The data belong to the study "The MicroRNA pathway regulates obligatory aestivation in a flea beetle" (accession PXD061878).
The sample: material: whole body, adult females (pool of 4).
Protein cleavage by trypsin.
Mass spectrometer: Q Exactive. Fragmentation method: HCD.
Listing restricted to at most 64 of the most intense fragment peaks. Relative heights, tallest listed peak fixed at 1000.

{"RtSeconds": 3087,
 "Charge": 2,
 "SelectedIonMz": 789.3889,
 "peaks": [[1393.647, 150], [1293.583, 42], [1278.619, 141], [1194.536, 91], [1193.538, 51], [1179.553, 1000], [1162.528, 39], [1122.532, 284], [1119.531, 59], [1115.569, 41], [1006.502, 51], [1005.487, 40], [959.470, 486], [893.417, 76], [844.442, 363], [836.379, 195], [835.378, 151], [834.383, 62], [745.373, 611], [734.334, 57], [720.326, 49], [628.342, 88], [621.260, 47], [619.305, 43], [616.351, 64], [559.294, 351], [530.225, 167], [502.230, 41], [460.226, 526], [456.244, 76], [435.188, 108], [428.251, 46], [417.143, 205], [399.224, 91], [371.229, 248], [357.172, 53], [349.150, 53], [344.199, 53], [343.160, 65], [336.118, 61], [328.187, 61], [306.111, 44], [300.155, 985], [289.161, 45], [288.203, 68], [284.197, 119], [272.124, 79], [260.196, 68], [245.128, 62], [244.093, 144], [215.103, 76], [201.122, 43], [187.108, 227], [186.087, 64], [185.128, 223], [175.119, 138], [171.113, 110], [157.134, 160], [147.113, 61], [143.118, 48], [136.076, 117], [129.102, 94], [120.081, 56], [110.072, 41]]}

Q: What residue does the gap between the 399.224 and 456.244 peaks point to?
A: Observed difference: 57.020. Matching residue: glycine (G). Residue mass: 57.021.

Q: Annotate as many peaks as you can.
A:
immonium Y 136.076
a2 157.134
y1 175.119
b2 185.128
internal DV-CO 187.108
internal DV 215.103
internal DVG 272.124
y2 289.161
b3 300.155
internal GYD 336.118
internal ADVG 343.160
a4 371.229
b4 399.224
a5 428.251
internal DVGY 435.188
b5 456.244
y4 460.226
y5 559.294
b6 619.305
b7 734.334
y6 745.373
y7 844.442
y8 959.470
y9 1122.532
y10-NH3 1162.528
y10 1179.553
y11 1278.619
y12 1393.647

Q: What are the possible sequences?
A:
  LADVGYDVWVGNNR (almost certain, 99%)

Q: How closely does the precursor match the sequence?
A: We calculate m/z 789.3890, so the error is -0.1 ppm.